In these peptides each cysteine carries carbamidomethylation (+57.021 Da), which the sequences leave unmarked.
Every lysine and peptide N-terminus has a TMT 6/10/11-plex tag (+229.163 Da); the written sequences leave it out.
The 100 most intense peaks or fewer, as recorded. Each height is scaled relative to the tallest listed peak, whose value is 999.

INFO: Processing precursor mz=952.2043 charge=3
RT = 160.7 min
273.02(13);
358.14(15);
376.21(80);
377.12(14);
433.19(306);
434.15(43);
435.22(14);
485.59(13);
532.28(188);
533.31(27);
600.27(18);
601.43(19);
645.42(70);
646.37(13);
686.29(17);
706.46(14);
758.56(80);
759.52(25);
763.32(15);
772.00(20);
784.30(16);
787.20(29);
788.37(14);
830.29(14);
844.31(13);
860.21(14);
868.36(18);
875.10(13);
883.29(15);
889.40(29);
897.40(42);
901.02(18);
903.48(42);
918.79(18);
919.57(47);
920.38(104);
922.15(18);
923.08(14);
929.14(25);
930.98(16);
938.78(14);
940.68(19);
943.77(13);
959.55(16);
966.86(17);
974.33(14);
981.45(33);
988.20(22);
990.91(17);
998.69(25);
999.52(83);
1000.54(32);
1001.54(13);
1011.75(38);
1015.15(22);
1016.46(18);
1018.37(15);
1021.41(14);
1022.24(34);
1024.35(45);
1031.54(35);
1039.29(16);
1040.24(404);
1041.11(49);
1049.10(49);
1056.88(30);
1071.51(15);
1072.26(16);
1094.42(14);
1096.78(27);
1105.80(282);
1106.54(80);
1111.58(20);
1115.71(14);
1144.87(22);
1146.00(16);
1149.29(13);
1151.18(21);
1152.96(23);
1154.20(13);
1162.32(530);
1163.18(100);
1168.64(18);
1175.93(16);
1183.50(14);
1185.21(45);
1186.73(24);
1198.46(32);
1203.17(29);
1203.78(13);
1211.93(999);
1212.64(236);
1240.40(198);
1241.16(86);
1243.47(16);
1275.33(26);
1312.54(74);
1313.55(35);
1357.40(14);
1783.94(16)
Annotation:
376.21	y1
433.19	y2
532.28	y3
645.42	y4
758.56	y5
1198.46	b9
1312.54	b10
999.52	b17^2+
1049.10	b18^2+
1105.80	b19^2+
1162.32	b20^2+
1211.93	b21^2+
1040.24	b18-H2O^2+
1152.96	b20-H2O^2+
1240.40	b22^2+ or y22-H2O^2+
377.12	y1 isotope
434.15	y2 isotope
533.31	y3 isotope
646.37	y4 isotope
759.52	y5 isotope
1313.55	b10 isotope
Matches:
  QLQSTGPEQNPGTSELTVLLVGK (99%)
Mods: only the fixed ones; Elemental formula: C119[13C]8H214N30[15N]2O41; Theoretical neutral mass: 2853.5853 Da; Precursor mass error: +2.0 ppm; Share of listed intensity explained: 62%; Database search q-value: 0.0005; Source protein: GTPase IMAP family member 8 (GIMAP8, Q8ND71); Residues: 233-255; Organism: Homo sapiens; Residues whose order the peaks leave open: Q1-Q9, P11-T17

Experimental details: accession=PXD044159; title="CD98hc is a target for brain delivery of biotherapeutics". Sample: Homo sapiens. Proteolysis: trypsin. Run on Orbitrap Fusion, fragmented with CID. Fragments were measured at unit resolution, so match them within 0.5 m/z.